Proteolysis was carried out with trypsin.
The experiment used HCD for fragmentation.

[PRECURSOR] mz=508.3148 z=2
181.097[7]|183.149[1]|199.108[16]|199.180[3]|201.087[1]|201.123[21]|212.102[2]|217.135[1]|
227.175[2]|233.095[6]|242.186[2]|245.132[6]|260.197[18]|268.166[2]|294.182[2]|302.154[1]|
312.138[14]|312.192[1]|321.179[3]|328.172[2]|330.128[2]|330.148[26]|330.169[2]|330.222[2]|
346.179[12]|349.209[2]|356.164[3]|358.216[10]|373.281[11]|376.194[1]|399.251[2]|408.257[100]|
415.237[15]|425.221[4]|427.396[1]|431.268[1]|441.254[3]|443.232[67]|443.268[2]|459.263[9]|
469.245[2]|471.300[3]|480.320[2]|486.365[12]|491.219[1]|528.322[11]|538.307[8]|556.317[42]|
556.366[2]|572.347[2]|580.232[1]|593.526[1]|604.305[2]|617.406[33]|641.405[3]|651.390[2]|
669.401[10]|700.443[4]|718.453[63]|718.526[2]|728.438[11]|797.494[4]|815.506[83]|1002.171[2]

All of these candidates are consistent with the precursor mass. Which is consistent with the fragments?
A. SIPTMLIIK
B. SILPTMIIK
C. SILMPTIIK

Pick A, SIPTMLIIK. Compare the matched b and y ions: 8 for A, 5 for B and 5 for C.

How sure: 0.99
Peak labels: 408.257 = y7(2+), 815.506 = y7, 443.232 = internal-IPTM, 718.453 = y6, 556.317 = internal-PTMLI, 617.406 = y5, 330.148 = internal-PTM, 201.123 = b2, 260.197 = y2, 199.108 = internal-PT, 312.138 = internal-PTM-H2O, 486.365 = y4, 346.179 = internal-TML, 373.281 = y3, 669.401 = internal-PTMLII, 358.216 = internal-MLI, 459.263 = internal-TMLI, 181.097 = internal-PT-H2O, 245.132 = internal-ML, 233.095 = internal-TM, 797.494 = y7-H2O, 700.443 = y6-H2O, 199.180 = internal-LI-CO, 471.300 = internal-MLII, 227.175 = internal-LI, 294.182 = internal-IPT-H2O, 399.251 = y7-H2O(2+), 242.186 = y2-H2O, 328.172 = internal-TML-H2O, 217.135 = internal-ML-CO, 312.192 = internal-IPT